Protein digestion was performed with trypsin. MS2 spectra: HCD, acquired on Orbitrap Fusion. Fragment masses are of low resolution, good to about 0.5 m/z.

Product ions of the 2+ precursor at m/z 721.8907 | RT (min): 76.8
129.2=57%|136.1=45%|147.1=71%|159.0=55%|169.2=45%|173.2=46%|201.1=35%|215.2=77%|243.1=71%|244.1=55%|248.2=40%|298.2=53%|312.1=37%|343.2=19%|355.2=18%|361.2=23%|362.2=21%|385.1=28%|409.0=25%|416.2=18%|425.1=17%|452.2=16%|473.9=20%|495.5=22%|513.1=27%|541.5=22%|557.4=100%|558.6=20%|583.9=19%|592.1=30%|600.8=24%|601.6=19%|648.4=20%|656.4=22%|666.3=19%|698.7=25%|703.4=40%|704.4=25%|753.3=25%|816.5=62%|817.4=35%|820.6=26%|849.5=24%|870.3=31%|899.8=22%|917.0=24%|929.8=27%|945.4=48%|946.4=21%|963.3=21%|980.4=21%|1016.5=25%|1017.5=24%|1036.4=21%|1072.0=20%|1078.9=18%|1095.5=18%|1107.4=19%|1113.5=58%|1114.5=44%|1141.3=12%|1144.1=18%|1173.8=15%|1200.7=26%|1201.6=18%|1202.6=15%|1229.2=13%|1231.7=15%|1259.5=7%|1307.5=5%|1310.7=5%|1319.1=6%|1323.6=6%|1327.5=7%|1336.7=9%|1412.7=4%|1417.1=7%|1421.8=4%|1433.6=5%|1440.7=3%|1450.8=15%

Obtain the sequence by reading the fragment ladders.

The precursor is at m/z 721.8907, its charge is 2+, and its neutral mass is 1441.767 Da.

y series | from C-terminus | start H2O + H+ (19.018):
y1 147.1: +128.1 = K/Q
y2 248.2: +101.1 = T
y3 361.2: +113.0 = L/I
y ion 703.4: +342.2 = a gap consistent with R + W
y ion 816.5: +113.1 = L/I
y ion 945.4: +128.9 = E
y ion 1016.5: +71.1 = A
y ion 1113.5: +97.0 = P
y ion 1200.7: +87.2 = S
From the final y ion to the full peptide (MH+): 242.1 = a gap consistent with E + L/I, or K/Q + N

Result: <242.1>SPAEL<342.2>LT(K/Q), incomplete where a mass is shown. L stands for leucine or isoleucine, which have the same mass.

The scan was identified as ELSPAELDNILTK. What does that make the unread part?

Gap 242.1 -> EL (242.127)
Gap 342.2 -> DNI (342.154)
The whole peptide comes to 1441.766 Da, against 1441.767 measured.

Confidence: secure
Peak assignments: y1 = 147.1 | a2 = 215.2 | b2 = 243.1 | y2 = 248.2 | b3-H2O = 312.1 | y3-H2O or y6-H2O++ = 343.2 | y3 = 361.2 | y10++ = 557.4 | y11++ = 600.8 | y6 = 703.4 | y7 = 816.5 | y7 M+1 = 817.4 | y8 = 945.4 | y8 M+1 = 946.4 | y9 = 1016.5 | y10-H2O = 1095.5 | y10 = 1113.5 | y10 M+1 = 1114.5 | y11 = 1200.7 | y11 M+1 = 1201.6